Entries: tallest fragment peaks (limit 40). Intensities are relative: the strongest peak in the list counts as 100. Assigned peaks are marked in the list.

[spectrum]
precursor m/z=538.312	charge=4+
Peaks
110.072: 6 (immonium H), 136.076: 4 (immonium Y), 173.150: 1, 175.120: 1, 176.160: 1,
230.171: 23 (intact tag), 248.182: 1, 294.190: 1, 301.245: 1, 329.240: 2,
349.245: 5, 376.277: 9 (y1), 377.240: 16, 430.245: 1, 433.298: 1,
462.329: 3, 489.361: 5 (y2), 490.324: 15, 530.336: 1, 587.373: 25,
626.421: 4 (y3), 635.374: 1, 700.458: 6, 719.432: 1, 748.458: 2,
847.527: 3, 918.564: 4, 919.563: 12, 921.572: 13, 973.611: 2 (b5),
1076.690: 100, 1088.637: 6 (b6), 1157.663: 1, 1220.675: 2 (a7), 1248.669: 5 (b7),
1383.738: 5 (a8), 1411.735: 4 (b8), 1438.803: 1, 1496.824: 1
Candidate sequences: {"(+229.16)-GSELK(+229.16)DC(+57.02)YIHLK(+229.16)": 0.90, "(+229.16)-FIPIFQGDDSVVIGGK(+229.16)": 0.05}
More than one sequence is compatible with the scan.
Modifications: a TMT 6/10/11-plex tag on the N-terminus, a TMT 6/10/11-plex tag on K5, carbamidomethylation on C7 and a TMT 6/10/11-plex tag on K12; Molecular formula: C88[13C]12H163N20[15N]3O26S; Calculated mass: 2149.2174 Da; Bond coverage: 7 of 11; Protein match: PR domain zinc finger protein 10 (PRDM10, Q9NQV6)

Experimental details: Organism of origin: Homo sapiens. Recorded for this sample: strain: iPSC line with NKX2-1 GFP and SFTPC tdTomato reporters; material: iPSC-derived alveolar epithelial type 2 cells; genotype: doxycycline-inducible KRAS G12D in AAVS1; extract: whole proteome; tmt mix: doxycycline vs vehicle. Protease for the digest: trypsin. Data were collected on Q Exactive HF-X. The software merged each recognised isotope cluster into one peak at charge 1.